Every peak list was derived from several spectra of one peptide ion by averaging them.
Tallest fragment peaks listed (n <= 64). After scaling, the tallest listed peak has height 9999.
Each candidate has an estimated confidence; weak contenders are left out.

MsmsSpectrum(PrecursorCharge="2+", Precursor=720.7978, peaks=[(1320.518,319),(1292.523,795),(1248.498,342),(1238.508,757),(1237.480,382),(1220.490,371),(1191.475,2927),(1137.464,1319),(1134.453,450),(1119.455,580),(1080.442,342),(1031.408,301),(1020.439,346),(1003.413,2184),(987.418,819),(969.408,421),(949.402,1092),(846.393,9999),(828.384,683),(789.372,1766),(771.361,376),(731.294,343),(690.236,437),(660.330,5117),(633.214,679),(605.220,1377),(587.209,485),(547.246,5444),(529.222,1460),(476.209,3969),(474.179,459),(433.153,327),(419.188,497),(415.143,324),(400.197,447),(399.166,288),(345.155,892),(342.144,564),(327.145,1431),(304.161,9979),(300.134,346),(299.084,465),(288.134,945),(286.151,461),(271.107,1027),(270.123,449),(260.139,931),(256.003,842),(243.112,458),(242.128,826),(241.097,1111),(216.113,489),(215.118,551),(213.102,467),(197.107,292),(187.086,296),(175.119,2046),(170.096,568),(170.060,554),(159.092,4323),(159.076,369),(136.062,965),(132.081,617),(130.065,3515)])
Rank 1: WTGM(ox)CGELAGDER
Assignment confidence: confident
Chemical formula: C58H89N17O22S2 | Share of listed intensity explained: 61% | Source protein: Phosphoenolpyruvate-protein phosphotransferase (ptsI, P08839) | Residues: 498-510
Fragment annotation:
int. TG 159.076
imm(W) 159.092
y1+ 175.119
a2+ 260.139
b2-H2O+ 270.123
y2-H2O+ 286.151
b2+ 288.134
y2+ 304.161
b3-H2O+ 327.145
b3+ 345.155
y3+ 419.188
b4-H2O+ 474.179
y4+ 476.209
y5+ 547.246
y6+ 660.330
y7-H2O+ 771.361
y7+ 789.372
y8-H2O+ 828.384
y8+ 846.393
y9+ 949.402
y12-NH3+ 1237.480

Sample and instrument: Species sampled: Escherichia coli. Fragmentation technique: HCD.